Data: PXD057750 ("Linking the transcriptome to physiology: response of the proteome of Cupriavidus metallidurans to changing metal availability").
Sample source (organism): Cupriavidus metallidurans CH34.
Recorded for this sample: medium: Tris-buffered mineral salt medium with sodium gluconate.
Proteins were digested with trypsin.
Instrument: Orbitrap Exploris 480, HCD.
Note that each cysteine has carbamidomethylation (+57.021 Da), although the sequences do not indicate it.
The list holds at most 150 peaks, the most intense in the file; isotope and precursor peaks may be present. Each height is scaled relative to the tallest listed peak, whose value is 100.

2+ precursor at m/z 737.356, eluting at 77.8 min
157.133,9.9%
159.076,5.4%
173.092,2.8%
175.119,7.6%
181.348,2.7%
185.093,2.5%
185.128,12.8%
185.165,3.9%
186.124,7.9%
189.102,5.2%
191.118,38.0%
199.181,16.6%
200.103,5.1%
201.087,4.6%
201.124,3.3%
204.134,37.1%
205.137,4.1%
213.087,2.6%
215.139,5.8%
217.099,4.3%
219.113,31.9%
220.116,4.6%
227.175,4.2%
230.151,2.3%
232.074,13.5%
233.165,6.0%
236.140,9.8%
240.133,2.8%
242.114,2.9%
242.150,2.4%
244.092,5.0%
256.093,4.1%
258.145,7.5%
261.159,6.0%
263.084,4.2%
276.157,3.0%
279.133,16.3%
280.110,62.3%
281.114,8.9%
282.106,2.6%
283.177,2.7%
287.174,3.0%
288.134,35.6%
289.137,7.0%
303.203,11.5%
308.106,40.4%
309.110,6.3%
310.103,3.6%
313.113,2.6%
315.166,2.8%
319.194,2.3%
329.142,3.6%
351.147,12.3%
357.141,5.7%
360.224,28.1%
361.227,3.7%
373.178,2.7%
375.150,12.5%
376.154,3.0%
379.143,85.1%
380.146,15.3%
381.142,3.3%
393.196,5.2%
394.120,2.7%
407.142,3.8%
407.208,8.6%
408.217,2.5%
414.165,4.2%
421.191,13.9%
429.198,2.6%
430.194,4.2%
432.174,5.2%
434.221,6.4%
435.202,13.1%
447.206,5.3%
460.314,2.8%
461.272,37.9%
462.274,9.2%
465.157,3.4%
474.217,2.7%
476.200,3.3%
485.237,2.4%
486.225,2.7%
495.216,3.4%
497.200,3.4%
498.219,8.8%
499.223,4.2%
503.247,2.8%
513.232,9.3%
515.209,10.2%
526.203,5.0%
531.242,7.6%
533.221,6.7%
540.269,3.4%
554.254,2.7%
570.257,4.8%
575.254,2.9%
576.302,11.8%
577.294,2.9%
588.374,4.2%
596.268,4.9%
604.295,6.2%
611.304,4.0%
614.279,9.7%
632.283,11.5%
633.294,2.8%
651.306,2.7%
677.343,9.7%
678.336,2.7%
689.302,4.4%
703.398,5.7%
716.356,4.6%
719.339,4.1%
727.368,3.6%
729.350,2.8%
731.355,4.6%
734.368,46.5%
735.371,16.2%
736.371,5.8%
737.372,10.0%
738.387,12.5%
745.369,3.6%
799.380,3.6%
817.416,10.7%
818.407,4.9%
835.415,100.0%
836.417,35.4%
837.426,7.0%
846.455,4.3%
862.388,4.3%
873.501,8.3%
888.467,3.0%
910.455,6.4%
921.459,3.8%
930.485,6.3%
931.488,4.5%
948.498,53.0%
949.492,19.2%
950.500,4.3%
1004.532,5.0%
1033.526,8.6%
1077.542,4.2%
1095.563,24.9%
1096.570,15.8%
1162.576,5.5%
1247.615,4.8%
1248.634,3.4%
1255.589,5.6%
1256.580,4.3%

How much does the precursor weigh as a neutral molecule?
1472.697 Da [(m/z − 1.00728) × 2].

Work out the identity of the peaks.
159.08 [TG internal], 186.12 [y2-H2O], 191.12 [a2], 204.13 [y2], 205.14 [y2 isotope], 215.14 [IT internal], 219.11 [b2], 220.12 [b2 isotope], 232.07 [AC internal], 233.17 [FI-CO internal], 240.13 [TGV-H2O internal], 258.15 [TGV internal], 261.16 [FI internal], 280.11 [CF-CO internal], 281.11 [CF-CO internal isotope], 303.20 [y3], 308.11 [CF internal], 309.11 [CF internal isotope], 315.17 [TGVG internal], 351.15 [a3], 360.22 [y4], 361.23 [y4 isotope], 375.15 [TGTD internal], 376.15 [TGTD internal isotope], 379.14 [b3], 380.15 [b3 isotope], 421.19 [CFI internal], 461.27 [y5], 462.27 [y5 isotope], 576.30 [y6], 677.34 [y7], 716.36 [y8-H2O], 734.37 [y8], 735.37 [y8 isotope], 736.37 [y8 2nd isotope], 835.42 [y9], 836.42 [y9 isotope], 837.43 [y9 2nd isotope], 930.49 [y10-H2O], 931.49 [y10-H2O isotope], 948.50 [y10], 1095.56 [y11], 1096.57 [y11 isotope], 1255.59 [y12]

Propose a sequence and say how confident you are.
1. FACFITGTDTGVGK - secure

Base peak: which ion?
The ion at m/z 835.415 is y9, corresponding to the last 9 residues (TGTDTGVGK), charge 1+.